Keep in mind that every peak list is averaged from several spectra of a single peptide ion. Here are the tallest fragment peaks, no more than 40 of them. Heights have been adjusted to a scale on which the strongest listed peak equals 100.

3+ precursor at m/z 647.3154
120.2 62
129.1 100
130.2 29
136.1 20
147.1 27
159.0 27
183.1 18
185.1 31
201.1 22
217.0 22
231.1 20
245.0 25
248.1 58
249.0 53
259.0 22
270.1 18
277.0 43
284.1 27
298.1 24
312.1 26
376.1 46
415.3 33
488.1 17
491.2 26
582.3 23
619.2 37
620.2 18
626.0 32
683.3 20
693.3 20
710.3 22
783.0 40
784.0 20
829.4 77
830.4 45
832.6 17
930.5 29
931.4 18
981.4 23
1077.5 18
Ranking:
1. M[Oxidation]EVATDEAFTPIKQDTK (prob. 99%)
Modifications: oxidation on M1 | Theoretical neutral mass: 1938.9245 Da | Bond coverage: 9 of 16 | Order not shown by the fragments: M1-E2, A4-A8, P11-I12, Q14-D15
Ion assignments: y1 147.1 | y2 248.1 | y4 491.2 | y5 619.2 | y7 829.4 | y7 2+ 415.3 | y8 930.5 | y9 1077.5 | y14 2+ 783.0 | y15 2+ 832.6 | b2 277.0 | b3 376.1 | y1-H2O 129.1 | y2-NH3 231.1 | b2-H2O 259.0 | imm(F) 120.2 | y5 iso1 620.2 | y7 iso1 830.4 | y8 iso1 931.4

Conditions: Sample species: Zea mays. Fragmentation used: HCD. Fragments were measured at unit resolution, so match them within 0.5 m/z.